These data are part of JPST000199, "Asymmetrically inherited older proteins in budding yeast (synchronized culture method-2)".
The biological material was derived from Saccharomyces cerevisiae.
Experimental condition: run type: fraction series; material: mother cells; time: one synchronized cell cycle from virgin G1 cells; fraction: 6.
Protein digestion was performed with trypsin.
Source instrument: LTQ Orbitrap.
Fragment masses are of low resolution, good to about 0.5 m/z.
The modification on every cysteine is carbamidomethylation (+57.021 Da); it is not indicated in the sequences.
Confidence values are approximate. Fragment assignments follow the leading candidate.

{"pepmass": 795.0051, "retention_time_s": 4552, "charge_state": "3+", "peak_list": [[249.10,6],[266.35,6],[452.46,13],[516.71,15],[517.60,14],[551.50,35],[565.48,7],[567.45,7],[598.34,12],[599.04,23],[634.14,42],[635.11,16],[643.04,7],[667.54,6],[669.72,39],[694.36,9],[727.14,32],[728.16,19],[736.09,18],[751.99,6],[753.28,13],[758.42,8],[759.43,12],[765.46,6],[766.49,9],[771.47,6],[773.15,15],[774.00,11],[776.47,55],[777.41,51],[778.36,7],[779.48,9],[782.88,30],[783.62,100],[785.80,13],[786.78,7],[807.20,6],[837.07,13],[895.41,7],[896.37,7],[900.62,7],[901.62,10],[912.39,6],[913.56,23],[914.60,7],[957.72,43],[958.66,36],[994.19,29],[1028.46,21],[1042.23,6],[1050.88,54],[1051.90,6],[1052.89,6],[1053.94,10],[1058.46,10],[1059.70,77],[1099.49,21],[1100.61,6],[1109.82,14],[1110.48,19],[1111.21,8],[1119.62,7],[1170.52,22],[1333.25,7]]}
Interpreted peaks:
| m/z | ion |
|---|---|
| 452.46 | y4 |
| 567.45 | y5 |
| 753.28 | y6 |
| 1028.46 | y8 |
| 1099.49 | y9 |
| 1170.52 | y10 |
| 667.54 | y11++ |
| 771.47 | y13++ |
| 837.07 | y14++ |
| 901.62 | y15++ |
| 994.19 | y17++ |
| 643.04 | b11++ |
| 694.36 | b6-NH3 |
| 598.34 | b10-H2O++ |
| 727.14 | b13-H2O++ or y12-H2O++ |
| 736.09 | y12++ or b13++ |
| 913.56 | y7 or b8 |
| 1059.70 | y18++ or b18++ |
| 1100.61 | y9 13C |
Shortlist:
  QHMANEMAHYAADCWDGELK[+6.0201] - almost certain
Chemical formula: C94[13C]6H145N29O33S3; Mass error: +0.5 ppm; Intensity explained: 29%; Cleavages seen: 11 of 19; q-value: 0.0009; Source protein: Glycine--tRNA ligase 1, mitochondrial (GRS1, P38088); Protein's organism: Saccharomyces cerevisiae; Observed mass: 2381.993 Da; Residues whose order the peaks leave open: Q1-M3, A4-N5, A8-H9, D13-C14, G17-K20